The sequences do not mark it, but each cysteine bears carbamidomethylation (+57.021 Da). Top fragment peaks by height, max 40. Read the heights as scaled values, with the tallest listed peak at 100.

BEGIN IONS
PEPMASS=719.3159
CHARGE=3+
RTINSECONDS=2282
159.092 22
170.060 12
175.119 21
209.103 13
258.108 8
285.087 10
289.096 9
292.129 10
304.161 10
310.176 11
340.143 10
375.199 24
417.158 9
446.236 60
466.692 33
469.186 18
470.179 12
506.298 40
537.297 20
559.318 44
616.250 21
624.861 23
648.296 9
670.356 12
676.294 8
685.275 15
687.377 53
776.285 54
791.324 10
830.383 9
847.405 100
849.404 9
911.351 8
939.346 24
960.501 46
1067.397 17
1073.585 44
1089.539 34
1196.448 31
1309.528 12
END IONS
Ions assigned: 175.119: y1 +R, 304.161: y2 +E, 375.199: y3 +A, 446.236: y4 +A, 559.318: y5 +L, 687.377: y6 +Q, 847.405: y7 +C, 960.501: y8 +L, 1089.539: y9 +E, 209.103: b2 +AH, 340.143: b3 +M, 469.186: b4 +E, 616.250: b5 +F, 776.285: b6 +C, 939.346: b7 +Y, 470.179: b7 2+, 1067.397: b8 +Q, 1196.448: b9 +E, 1309.528: b10 +L, 670.356: y6-NH3, 830.383: y7-NH3, 911.351: a7, 258.108: int QE, 289.096: int CQ, 292.129: int YQ
Call: AHMEFCYQELCQLAAER
Confidence in the match: very strong
Modified residues: only the fixed ones
Theoretical neutral mass: 2154.9285 Da
Mass error: -1.2 ppm
Explained intensity: 71%
Bonds covered: 15 of 16
Source protein: Spectrin beta chain, non-erythrocytic 1 (SPTBN1, Q01082)
Protein positions: 614-630
Neutral mass: 2154.926 Da
Residues whose order the peaks leave open: A1-H2

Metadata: Organism(s): Homo sapiens. Conditions of this sample: run type: fraction series; strain: Hep3B; material: cells; health: hepatocellular carcinoma; method: Q Exactive, data-dependent LC-MS/MS; fraction: fraction 6. MS/MS fragmentation: HCD.